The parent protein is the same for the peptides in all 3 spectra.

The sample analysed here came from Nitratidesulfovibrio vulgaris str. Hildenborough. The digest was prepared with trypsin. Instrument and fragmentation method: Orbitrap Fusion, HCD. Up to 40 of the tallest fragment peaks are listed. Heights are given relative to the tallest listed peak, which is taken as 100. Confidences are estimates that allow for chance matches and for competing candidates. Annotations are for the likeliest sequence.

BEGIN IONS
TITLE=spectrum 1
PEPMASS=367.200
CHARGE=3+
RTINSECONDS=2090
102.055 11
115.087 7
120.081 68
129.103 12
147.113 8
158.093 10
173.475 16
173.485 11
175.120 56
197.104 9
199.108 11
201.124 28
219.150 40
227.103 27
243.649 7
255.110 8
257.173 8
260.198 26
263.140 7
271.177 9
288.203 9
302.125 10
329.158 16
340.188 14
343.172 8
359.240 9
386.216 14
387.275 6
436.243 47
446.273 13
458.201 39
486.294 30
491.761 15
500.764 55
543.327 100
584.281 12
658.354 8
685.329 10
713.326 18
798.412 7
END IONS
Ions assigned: y1+ 175.12 | y2+ 288.20 | y3+ 359.24 | y4+ 446.27 | y5+ 543.33 | y6+ 658.35 | y8++ 436.24 | y9++ 500.76 | y1-NH3+ 158.09 | y2-NH3+ 271.18 | y9-H2O++ 491.76 | a2+ 201.12 | GRD internal 329.16 | EGR internal 343.17 | EGRD internal 458.20 | E immonium 102.06
Leading candidate: VEGRDPSALR
Est. probability: 99%
Other possibilities: none found

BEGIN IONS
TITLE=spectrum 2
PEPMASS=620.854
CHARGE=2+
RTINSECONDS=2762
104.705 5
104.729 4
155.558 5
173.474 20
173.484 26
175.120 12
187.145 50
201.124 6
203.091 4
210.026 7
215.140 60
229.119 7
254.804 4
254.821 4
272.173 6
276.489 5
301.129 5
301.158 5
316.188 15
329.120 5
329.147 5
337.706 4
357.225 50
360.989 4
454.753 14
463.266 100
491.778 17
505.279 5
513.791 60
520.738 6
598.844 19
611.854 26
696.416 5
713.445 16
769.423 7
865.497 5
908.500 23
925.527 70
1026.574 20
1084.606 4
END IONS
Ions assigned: y1+ 175.12 | y2+ 272.17 | y6+ 713.45 | y6++ 357.23 | y8+ 925.53 | y8++ 463.27 | y9+ 1026.57 | y9++ 513.79 | b2+ 215.14 | b3+ 316.19 | y6-NH3+ 696.42 | y8-NH3+ 908.50 | y8-NH3++ 454.75 | y9-NH3++ 505.28 | a2+ 187.15 | precursor-H2O++ 611.85
Leading candidate: TLTPDVSVRPR
Est. probability: 99%
Other possibilities: none found

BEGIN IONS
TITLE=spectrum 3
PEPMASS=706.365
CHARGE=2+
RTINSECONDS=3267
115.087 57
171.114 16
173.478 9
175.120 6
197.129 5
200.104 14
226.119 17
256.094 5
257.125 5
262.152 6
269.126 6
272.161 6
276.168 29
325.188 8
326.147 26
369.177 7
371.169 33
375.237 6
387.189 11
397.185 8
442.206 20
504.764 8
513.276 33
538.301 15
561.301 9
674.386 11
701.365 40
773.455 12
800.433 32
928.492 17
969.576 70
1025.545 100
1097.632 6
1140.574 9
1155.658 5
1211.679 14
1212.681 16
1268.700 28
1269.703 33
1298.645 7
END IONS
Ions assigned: y1+ 175.12 | y2+ 262.15 | y3+ 375.24 | y4+ 538.30 | y5+ 701.37 | y6+ 800.43 | y7+ 928.49 | y8+ 1025.55 | y8++ 513.28 | y9+ 1140.57 | y11+ 1298.65 | b2+ 171.11 | b3+ 272.16 | b4+ 387.19 | y8-NH3++ 504.76 | b4-H2O+ 369.18 | PQ internal 226.12 | PQV internal 325.19
Leading candidate: LGTDPQVYYLSR
Est. probability: 99%
Other possibilities: none found

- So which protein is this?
  Menaquinone reductase, iron-sulfur cluster-binding subunit (qrcC, Q72E85).

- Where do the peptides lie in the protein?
  TLTPDVSVRPR (139-149), VEGRDPSALR (171-180), LGTDPQVYYLSR (225-236).

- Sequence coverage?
  In residues: 33 of 255, or 13%.